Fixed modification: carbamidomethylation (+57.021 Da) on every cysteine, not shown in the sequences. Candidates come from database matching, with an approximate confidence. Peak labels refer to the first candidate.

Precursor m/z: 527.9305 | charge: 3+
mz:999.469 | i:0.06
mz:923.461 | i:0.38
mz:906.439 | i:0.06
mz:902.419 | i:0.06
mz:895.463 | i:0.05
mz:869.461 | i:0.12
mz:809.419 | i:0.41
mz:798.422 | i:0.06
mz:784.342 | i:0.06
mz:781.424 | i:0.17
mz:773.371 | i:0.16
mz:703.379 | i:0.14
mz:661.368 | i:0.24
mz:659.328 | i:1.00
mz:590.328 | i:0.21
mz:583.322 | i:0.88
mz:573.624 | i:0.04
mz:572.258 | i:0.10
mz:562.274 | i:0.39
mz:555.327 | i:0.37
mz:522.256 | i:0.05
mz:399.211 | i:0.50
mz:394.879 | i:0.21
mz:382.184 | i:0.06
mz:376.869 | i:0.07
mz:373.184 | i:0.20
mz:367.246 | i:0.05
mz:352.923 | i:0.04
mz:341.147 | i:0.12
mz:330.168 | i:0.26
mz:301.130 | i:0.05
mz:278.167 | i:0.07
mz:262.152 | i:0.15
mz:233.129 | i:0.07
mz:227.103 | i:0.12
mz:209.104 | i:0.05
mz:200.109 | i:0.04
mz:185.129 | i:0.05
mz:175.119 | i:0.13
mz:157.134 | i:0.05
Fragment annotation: 175.119 y_1, 262.152 y_2, 399.211 y_3, 200.109 y_3 2+, 562.274 y_4, 659.328 y_5, 330.168 y_5 2+, 773.371 y_6, 902.419 y_7, 999.469 y_8, 373.184 b_3, 583.322 b_5, 809.419 b_7, 923.461 b_8, 382.184 y_3-NH3, 906.439 b_8-NH3, 555.327 a_5, 781.424 a_7, 895.463 a_8, 522.256 p-NH3 3+, 227.103 int. PE, 301.130 int. YH, 341.147 int. PEN, 367.246 int. RPL
Call: TDRPLPENPYHSR
Probability: 99%
PTMs: none
Molecular formula: C68H104N22O22
Precursor error: +0.1 ppm
Bond coverage: 9 of 12
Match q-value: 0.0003
Taxon: Mus musculus
Stretches of unproven order: T1-R3, P4-L5

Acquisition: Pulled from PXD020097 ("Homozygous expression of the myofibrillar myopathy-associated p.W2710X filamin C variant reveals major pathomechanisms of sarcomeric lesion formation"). Species: Mus musculus. The sample: material: soleus muscle fiber sarcoplasm, laser-microdissected; extract: tryptic digest. Proteins were proteolysed with trypsin. The instrument was Q Exactive.